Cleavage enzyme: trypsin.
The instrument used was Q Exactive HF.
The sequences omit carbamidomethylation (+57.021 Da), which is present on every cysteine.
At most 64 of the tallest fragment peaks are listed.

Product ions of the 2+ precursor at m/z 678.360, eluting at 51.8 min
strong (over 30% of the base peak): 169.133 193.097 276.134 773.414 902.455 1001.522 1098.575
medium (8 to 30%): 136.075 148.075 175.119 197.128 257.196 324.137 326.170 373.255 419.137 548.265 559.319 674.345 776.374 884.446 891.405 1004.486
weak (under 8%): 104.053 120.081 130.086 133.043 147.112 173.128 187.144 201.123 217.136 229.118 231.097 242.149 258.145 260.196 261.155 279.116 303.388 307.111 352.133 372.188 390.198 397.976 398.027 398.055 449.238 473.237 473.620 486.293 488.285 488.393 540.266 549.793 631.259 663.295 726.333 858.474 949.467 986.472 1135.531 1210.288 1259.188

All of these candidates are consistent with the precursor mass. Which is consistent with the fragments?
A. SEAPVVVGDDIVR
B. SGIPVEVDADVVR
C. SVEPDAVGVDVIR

Choice B (SGIPVEVDADVVR). How many b and y ions match? 3 for A, 11 for B and 1 for C.

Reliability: 99%
Identified fragments:
internal PV-CO: 169.133
y1: 175.119
internal PV: 197.128
internal VE-CO: 201.123
internal VE: 229.118
b3: 258.145
internal PVE: 326.170
y3: 373.255
y4: 488.285
internal PVEVD: 540.266
y10^2+: 549.793
y5: 559.319
y6: 674.345
y7: 773.414
y8-H2O: 884.446
y8: 902.455
y9: 1001.522
y10: 1098.575